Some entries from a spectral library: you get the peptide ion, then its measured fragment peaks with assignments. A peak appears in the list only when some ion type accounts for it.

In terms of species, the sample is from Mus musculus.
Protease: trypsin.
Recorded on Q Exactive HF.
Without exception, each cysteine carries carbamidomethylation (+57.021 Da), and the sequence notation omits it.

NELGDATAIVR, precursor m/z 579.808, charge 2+
102.055   12 immonium E;
157.133   2 int AI-CO;
171.112   2 int LG;
175.119   18 y1;
185.128   2 int AI;
216.097   48 a2;
226.082   24 b2-H2O;
244.092   67 b2;
274.186   2 y2;
286.139   2 int LGD;
339.164   3 b3-H2O;
340.149   4 b3-NH3;
357.176   19 b3;
458.307   9 y4;
559.355   14 y5;
630.393   33 y6;
745.423   12 y7;
784.429   3 y8-H2O;
802.440   100 y8;
915.525   63 y9
P(correct): 99%

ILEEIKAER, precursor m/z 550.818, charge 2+
102.055   9 immonium E;
175.119   53 y1;
199.180   77 a2;
227.175   45 b2;
308.692   8 y5++;
373.212   8 y6++;
375.197   13 y3;
428.729   14 y7-H2O++;
437.733   25 y7++;
485.258   7 b4;
494.275   67 y8++;
503.291   35 y4;
616.374   30 y5;
745.418   39 y6;
856.445   9 y7-H2O;
874.462   100 y7;
987.540   29 y8
P(correct): 99%

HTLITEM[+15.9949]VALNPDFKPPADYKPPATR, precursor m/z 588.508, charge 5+
102.055   67 immonium E;
110.071   27 immonium H;
120.081   64 immonium F;
136.076   78 immonium Y;
175.119   21 y1;
239.113   28 b2;
271.158   41 y5++;
276.170   12 y2;
299.172   11 int ALN;
318.148   8 int M[+15.9949]VA;
327.130   9 int NPD;
339.185   11 b6-H2O++;
352.197   18 b3;
360.156   11 int PDF;
378.134   9 int TEM[+15.9949];
381.177   17 int PPAD;
412.702   29 b7-H2O++;
416.735   17 y7++;
444.255   15 y4;
465.282   31 b4;
488.248   15 int PDFK;
541.310   100 y5;
548.321   22 b5-H2O;
558.296   10 y10++;
566.330   10 b5;
567.298   22 y15+++;
567.633   35 y15+++ M+1;
605.312   13 y16+++;
606.822   78 y11++;
666.682   9 y18+++;
672.337   14 int PPADYK;
677.358   17 b6-H2O;
695.372   29 b6;
744.407   9 y13++;
744.903   10 y13++ M+1;
824.397   8 b7-H2O;
832.460   9 y7;
842.411   28 b7;
850.443   44 y15++;
1212.638   24 y11
P(correct): 99%

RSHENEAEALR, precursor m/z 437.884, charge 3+
102.055   80 immonium E;
110.071   34 immonium H;
112.087   17 immonium R-NH3;
157.108   11 y1-H2O;
158.092   17 y1-NH3;
173.093   7 int EA-CO;
175.119   100 y1;
183.077   7 int EA-H2O;
191.103   28 b3++;
201.088   11 int EA;
216.098   27 int EN-CO;
226.083   11 int EN-H2O;
244.094   10 int EN;
244.141   12 b2;
255.625   39 b4++;
271.177   15 y2-NH3;
272.124   6 int AEA;
288.203   23 y2;
303.642   4 b5-H2O++;
304.136   11 b5-NH3++;
312.646   72 b5++;
342.217   6 y3-NH3;
353.204   21 a3;
359.240   55 y3;
368.163   8 b6-H2O++;
368.654   25 b6-NH3++;
377.167   55 b6++;
381.200   81 b3;
404.170   14 b7-NH3++;
412.689   10 b7++;
431.884   10 precursor-H2O+++;
468.697   7 b8-NH3++;
470.272   13 y4-H2O;
477.208   7 b8++;
488.283   72 y4;
510.241   20 b4;
541.305   8 y5-H2O;
559.320   59 y5;
624.284   15 b5;
670.354   16 y6-H2O;
688.363   26 y6;
725.337   7 a6;
753.324   6 b6;
785.385   6 y7-NH3;
802.409   23 y7
P(correct): 99%

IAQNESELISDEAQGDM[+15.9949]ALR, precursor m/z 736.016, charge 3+
101.071   35 immonium Q;
102.055   28 immonium E;
157.134   5 a2;
175.119   70 y1;
185.128   14 b2;
288.203   14 y2;
314.098   7 int SDE-H2O;
316.116   10 int DEA;
316.150   6 int ISD;
330.167   7 int SEL;
332.108   38 int SDE;
359.240   16 y3;
372.151   6 int QNE;
394.689   14 y7-H2O++;
403.144   15 int SDEA;
442.277   14 y4-CH4SO;
506.277   13 y4;
556.274   13 b5;
614.325   45 y6-CH4SO;
621.304   14 y5;
625.298   5 b6-H2O;
678.324   100 y6;
742.381   35 y7-CH4SO;
744.354   5 a7;
754.328   13 b7-H2O;
755.328   24 b7-NH3;
772.344   36 b7;
788.373   6 y7-H2O;
789.359   15 y7-NH3;
806.390   64 y7;
813.425   35 y8-CH4SO;
857.434   6 a8;
867.414   12 b8-H2O;
868.401   20 b8-NH3;
877.414   41 y8;
885.429   45 b8;
989.433   5 y9-NH3;
998.496   13 b9;
1006.450   7 y9;
1121.478   18 y10;
1144.518   22 y11-CH4SO;
1208.520   28 y11
P(correct): 99%

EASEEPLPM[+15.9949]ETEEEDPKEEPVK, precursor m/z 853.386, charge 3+
102.055   13 a1;
129.102   12 y1-H2O;
130.086   4 y1-NH3;
147.113   16 y1;
173.092   13 a2;
183.077   13 b2-H2O;
201.086   11 b2;
270.108   15 b3-H2O;
288.120   6 b3;
328.112   11 int SEE-H2O;
343.233   20 y3;
346.123   26 int SEE;
356.142   4 int EEP;
374.136   6 int PM[+15.9949]E;
399.151   17 b4-H2O;
413.737   19 y7++;
417.162   5 b4;
528.193   13 b5-H2O;
546.202   12 b5;
601.311   4 y5;
826.470   51 y7;
869.902   50 y15-CH4SO++;
892.899   5 y15-H2O++;
901.904   100 y15++;
941.489   4 y8;
958.440   6 y16++;
974.964   5 y17-CH4SO++;
975.468   12 y17-CH4SO++ M+1;
1006.968   28 y17++;
1429.655   4 y12
P(correct): 99%